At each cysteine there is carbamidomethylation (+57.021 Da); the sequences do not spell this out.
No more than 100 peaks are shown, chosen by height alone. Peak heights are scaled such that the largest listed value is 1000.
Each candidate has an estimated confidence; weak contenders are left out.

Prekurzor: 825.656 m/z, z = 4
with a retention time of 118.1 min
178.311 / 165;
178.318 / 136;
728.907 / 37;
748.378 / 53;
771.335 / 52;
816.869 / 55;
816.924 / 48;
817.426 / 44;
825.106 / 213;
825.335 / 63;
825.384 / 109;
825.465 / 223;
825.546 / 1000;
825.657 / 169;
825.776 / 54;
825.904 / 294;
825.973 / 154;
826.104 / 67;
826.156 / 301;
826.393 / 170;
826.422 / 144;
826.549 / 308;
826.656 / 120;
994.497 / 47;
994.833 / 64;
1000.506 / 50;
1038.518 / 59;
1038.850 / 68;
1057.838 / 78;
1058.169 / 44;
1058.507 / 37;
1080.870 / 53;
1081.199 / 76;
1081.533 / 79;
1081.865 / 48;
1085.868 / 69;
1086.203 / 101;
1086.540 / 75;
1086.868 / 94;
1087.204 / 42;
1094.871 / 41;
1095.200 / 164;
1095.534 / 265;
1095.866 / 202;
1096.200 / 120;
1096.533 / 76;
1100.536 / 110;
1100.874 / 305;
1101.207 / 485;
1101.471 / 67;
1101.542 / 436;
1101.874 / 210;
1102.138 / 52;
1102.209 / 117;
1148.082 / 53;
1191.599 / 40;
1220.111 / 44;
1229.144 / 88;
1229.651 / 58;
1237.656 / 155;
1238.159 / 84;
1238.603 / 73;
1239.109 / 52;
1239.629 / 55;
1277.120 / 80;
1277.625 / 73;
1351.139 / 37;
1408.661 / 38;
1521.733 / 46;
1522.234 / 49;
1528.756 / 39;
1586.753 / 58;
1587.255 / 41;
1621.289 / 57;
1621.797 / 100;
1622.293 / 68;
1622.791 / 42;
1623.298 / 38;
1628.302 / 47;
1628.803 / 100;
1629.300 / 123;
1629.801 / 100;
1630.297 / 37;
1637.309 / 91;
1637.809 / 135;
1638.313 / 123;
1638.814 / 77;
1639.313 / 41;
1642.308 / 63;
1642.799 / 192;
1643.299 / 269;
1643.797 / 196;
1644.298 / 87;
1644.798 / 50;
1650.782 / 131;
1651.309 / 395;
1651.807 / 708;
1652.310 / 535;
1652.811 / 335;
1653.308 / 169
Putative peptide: IERANM(+15.99)DGSQRERLIEEGVDVPEGLAVDW
How sure: 0.99
PTMs: oxidation on M6
Molecular formula: C139H223N41O50S
Monoisotopic mass: 3298.5888 Da
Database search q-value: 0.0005
Order not fixed by the main ion series: I1-M6, D7-W29
Fragment assignments: 1277.120 z23²⁺, 748.378 c6, 1238.603 y12-H2O, 825.657 parent⁴⁺, 1100.536 parent³⁺, 825.904 parent⁴⁺ M+1, 826.156 parent⁴⁺ M+2, 1100.874 parent³⁺ M+1, 1101.207 parent³⁺ M+2, 1101.542 parent³⁺ M+3, 1277.625 z23²⁺ M+1

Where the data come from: Derived from Homo sapiens. Sample details: method: Orbitrap Fusion Lumos, chymotrypsin digest, EThcD. The proteins underwent chymotrypsin digestion. Fragmentation by EThcD.